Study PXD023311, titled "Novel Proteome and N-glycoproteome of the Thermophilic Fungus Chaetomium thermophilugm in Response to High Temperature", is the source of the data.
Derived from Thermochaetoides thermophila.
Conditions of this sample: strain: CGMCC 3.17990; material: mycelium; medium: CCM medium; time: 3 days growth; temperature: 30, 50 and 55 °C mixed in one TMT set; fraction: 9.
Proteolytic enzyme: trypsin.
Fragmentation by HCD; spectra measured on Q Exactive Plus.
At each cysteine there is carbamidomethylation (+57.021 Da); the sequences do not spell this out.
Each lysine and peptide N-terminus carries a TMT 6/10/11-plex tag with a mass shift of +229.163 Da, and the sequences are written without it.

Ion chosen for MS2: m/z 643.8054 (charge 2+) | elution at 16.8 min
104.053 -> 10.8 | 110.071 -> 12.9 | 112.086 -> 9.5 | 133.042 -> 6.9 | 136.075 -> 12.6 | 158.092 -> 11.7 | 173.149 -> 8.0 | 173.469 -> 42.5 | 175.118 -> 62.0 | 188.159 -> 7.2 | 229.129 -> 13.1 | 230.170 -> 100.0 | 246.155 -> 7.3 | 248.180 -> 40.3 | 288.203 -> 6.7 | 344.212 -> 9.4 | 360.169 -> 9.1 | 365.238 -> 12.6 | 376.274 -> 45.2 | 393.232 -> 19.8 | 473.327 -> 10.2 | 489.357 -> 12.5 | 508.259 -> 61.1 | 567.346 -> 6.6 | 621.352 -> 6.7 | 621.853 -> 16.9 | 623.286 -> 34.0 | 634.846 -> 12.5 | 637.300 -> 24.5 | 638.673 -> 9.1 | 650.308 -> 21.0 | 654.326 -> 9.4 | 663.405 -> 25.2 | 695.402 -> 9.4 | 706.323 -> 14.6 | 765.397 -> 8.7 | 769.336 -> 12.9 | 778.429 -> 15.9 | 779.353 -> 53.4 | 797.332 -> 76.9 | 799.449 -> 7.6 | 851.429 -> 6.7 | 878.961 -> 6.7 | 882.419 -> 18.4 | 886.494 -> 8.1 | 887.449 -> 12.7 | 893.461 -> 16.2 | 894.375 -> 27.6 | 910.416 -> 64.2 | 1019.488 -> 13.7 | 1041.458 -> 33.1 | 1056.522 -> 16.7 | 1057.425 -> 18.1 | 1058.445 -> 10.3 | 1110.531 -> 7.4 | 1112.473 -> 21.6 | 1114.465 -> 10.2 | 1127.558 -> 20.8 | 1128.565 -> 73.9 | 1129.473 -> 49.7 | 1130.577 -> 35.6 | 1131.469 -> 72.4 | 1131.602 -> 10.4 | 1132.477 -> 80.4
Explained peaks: 175.118 -> y1, 246.155 -> y2, 650.308 -> y5, 779.353 -> y6, 894.375 -> y7, 393.232 -> b1, 508.259 -> b2, 637.300 -> b3, 797.332 -> b4, 910.416 -> b5, 1041.458 -> b6, 158.092 -> y1-17, 229.129 -> y2-17, 360.169 -> y3-17, 365.238 -> a1, 769.336 -> a4, 882.419 -> a5, 104.053 -> imm(M), 112.086 -> imm(R-17), 133.042 -> imm(C(cam)), 136.075 -> imm(Y), 230.170 -> intact tag
First choice: YDECIMAR (99%)
Modifications: only the fixed ones
Chemical formula: C51[13C]4H88N13[15N]O17S2
Theoretical neutral mass: 1285.5998 Da
Error: -2.7 ppm
Share of listed intensity explained: 44%
Bond coverage: 7 of 7
Protein: Uncharacterized protein (CTHT_0073530, G0SHV7)